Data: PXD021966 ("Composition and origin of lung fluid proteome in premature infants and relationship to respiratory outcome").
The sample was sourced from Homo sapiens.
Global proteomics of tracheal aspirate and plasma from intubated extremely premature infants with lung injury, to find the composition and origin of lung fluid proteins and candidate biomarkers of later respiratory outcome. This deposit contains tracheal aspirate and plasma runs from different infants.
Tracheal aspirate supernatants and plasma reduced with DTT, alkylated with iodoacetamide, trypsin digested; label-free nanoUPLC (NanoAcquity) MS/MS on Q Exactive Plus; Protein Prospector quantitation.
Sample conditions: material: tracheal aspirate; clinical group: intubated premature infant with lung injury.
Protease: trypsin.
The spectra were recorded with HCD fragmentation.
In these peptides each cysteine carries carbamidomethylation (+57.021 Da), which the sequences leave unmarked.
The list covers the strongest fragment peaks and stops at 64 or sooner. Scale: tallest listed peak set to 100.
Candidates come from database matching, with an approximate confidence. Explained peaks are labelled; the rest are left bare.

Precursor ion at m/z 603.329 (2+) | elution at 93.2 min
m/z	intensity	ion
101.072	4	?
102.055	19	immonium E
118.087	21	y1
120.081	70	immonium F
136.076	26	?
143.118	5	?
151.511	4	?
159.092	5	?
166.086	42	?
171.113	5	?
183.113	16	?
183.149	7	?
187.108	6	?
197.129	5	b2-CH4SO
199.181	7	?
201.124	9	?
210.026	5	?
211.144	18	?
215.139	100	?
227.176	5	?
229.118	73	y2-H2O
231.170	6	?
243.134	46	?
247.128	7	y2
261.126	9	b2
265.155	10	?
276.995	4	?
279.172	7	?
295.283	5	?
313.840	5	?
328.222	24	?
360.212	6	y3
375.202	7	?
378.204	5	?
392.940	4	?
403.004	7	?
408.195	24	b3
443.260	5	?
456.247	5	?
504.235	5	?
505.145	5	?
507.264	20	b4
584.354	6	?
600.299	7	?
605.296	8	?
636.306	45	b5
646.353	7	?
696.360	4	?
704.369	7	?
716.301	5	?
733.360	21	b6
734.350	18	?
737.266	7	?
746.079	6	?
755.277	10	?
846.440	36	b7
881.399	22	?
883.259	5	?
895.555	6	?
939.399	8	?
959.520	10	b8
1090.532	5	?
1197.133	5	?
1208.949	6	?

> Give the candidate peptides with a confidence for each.
M[Oxidation]LFVEPILEV
ID confidence: 0.99
Also possible: nothing close

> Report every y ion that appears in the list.
y1, y2 and y3.

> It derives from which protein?
Plasma protease C1 inhibitor (SERPING1, P05155), residues 53 to 62.

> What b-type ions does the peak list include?
b2, b3, b4, b5, b6, b7 and b8.